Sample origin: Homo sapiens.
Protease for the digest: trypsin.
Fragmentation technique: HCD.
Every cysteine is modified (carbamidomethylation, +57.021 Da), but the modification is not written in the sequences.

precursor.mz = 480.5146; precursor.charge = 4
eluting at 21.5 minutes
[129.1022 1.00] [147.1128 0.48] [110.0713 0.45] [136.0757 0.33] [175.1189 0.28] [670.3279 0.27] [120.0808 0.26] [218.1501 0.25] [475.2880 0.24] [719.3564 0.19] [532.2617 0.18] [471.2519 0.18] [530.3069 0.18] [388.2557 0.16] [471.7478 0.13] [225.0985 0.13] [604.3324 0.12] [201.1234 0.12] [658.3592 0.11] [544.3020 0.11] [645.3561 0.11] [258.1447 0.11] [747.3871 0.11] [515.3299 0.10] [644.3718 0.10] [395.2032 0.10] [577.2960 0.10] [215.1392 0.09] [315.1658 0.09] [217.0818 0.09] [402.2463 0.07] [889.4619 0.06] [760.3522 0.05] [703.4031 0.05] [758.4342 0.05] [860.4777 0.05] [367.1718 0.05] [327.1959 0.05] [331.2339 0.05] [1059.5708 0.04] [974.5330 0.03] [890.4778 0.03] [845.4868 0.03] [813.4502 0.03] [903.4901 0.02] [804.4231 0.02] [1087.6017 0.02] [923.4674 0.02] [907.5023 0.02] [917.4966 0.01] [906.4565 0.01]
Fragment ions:
147.1128  y1
218.1501  y2
331.2339  y3
388.2557  y4
475.2880  y5
604.3324  y6
719.3564  y7
889.4619  y9
1059.5708  y11
860.4777  b8
917.4966  b9
1087.6017  b11
544.3020  b11(2+)
658.3592  b13(2+)
129.1022  y1-H2O
201.1234  y2-NH3
258.1447  int SGL
110.0713  imm(H)
Sequence: IASHSHVKGLGLDESGLAK 0.99
PTMs: none | Calculated monoisotopic mass: 1918.0272 Da | Precursor mass error: +1.1 ppm | Bonds covered: 11 of 18 | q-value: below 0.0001 | Neutral mass: 1918.029 Da | Order not shown by the fragments: I1-K8